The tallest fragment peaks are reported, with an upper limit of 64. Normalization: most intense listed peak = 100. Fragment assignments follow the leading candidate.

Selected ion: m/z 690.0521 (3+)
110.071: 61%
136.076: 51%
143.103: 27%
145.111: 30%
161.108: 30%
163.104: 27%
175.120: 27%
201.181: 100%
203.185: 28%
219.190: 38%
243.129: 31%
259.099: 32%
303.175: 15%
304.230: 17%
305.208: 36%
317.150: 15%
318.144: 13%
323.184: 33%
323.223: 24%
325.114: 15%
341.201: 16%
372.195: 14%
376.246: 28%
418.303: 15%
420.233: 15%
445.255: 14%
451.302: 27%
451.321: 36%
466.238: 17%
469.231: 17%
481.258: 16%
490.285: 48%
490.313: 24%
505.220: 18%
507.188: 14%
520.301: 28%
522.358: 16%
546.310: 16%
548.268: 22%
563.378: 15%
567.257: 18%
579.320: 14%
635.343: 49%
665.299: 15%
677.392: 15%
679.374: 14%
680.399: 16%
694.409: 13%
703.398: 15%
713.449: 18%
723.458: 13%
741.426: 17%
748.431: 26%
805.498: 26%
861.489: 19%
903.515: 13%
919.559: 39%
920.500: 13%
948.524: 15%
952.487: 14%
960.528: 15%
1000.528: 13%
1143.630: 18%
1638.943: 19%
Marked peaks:
mz,ion
110.07,immonium H
136.08,immonium Y
175.12,y1
303.18,y2
376.25,b1
466.24,internal QLHS
490.29,b2
579.32,y4
741.43,y12++
805.50,y6
1143.63,y9
Peptide call: (itraq8)-ANPPQLHSNLLYIQR, firm
Formula: C86[13C]7H150N27[15N]O25
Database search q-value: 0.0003

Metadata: Sample source (organism): Arachis hypogaea. The sample: run type: fraction series; material: shell; extract: high-pH reversed-phase peptide fraction; itraq channels: mixed treatment conditions. Proteolytic enzyme: trypsin. Instrument for these spectra: TripleTOF 5600.